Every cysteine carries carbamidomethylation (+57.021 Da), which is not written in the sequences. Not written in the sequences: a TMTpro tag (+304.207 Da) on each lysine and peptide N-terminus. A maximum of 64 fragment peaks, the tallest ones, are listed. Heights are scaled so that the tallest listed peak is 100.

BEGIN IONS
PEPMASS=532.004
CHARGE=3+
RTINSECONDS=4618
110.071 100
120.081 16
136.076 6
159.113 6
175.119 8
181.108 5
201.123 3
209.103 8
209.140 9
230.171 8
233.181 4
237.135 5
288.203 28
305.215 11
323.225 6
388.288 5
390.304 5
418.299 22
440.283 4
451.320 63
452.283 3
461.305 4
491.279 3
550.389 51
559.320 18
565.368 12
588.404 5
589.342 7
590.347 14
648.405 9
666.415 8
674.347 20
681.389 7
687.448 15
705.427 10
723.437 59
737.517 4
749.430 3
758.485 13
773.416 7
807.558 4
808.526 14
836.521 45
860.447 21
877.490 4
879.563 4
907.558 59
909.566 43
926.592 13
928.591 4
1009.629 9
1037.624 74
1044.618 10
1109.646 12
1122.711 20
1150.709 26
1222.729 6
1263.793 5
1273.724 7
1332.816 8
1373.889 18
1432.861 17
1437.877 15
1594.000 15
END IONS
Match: LFTGLAHVK, probability 0.99
Mods: only the fixed ones; Elemental formula: C63[13C]14H126N14[15N]4O17; Intensity explained: 55%; Cleavages seen: 8 of 8; Protein match: Lambda-crystallin homolog (Cryl1, Q811X6); Position in protein: 131-139; Taxon: Rattus norvegicus; Observed mass: 1592.990 Da; Stretches of unproven order: none
Peak assignments:
ion	m/z
H immonium	110.071
F immonium	120.081
int(AH-CO)	181.108
int(AH)	209.103
int(HV-CO)	209.140
int(HV)	237.135
tag ion	305.215
a1	390.304
b1	418.299
y1	451.320
y2	550.389
b2	565.368
b3-H2O	648.405
b3	666.415
y3	687.448
b4-H2O	705.427
b4	723.437
y4	758.485
a5	808.526
b5	836.521
a6	879.563
b6	907.558
y6	928.591
b7	1044.618
prec	1594.000

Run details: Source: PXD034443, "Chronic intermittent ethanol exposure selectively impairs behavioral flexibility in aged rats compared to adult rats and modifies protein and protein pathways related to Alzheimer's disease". Origin (species): Rattus norvegicus. The sample: material: hippocampus; time: young adult (8 weeks old at start); tmt mix: ethanol gavage and water gavage rats; fraction: 3. Protease used: trypsin. Which instrument? Q Exactive HF.